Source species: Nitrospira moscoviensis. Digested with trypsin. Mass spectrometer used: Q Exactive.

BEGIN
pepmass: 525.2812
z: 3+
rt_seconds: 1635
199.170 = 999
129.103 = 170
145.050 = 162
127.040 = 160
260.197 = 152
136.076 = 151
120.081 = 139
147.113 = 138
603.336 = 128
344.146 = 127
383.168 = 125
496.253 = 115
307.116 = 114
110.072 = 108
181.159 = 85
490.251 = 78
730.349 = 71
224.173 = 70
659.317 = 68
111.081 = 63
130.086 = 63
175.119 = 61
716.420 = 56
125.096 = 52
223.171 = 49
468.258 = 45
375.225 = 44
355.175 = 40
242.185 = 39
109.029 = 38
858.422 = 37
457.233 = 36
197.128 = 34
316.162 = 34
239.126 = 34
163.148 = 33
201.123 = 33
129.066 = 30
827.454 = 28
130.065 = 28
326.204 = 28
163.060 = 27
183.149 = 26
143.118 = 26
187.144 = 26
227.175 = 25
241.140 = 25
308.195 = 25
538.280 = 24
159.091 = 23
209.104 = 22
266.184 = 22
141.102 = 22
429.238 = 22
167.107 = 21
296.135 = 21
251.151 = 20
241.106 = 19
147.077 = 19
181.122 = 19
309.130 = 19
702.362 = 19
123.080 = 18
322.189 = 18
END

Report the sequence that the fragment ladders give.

For the precursor at m/z 525.2812 in charge state 3+, the neutral mass is 1572.822 Da.

Start at 19.018 (water plus a proton) and follow the y series from the C-terminus:
y1 147.113: +128.095 = K
y2 260.197: +113.084 = L/I
y3 375.225: +115.028 = D
y4 490.251: +115.026 = D
y5 603.336: +113.085 = L/I
y6 716.420: +113.084 = L/I
Whole peptide (MH+) minus the last y ion: 857.41 = an unassigned stretch

b series, N-terminal end first, starting from the mass of a proton (1.007):
b? 383.168: +382.161 = an unassigned stretch
b? 496.253: +113.085 = L/I
b? 659.317: +163.064 = Y
b? 730.349: +71.032 = A

Between the cleavages of b 730.349 and y 716.420, by the precursor mass: 128.07 = Q

Result: <382.161>LYAQLLDDLK, incomplete where a mass is shown. Any L could be I.

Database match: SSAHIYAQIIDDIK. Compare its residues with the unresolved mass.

The gap of 382.161 is SSAH, calculated 382.160.
Total: 1572.815 Da calculated, 1572.822 Da from the precursor.

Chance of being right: 0.99
Peak identities:
H immonium 110.072
y1-H2O 129.103
y1-NH3 130.086
Y immonium 136.076
a2 147.077
y1 147.113
y2-H2O 242.185
y2 260.197
SAH internal 296.135
AHI internal 322.189
IDD internal 344.146
a4 355.175
y3 375.225
b4 383.168
IIDD internal 457.233
a5 468.258
y4 490.251
b5 496.253
y5 603.336
b6 659.317
a7 702.362
y6 716.420
b7 730.349
y7-NH3 827.454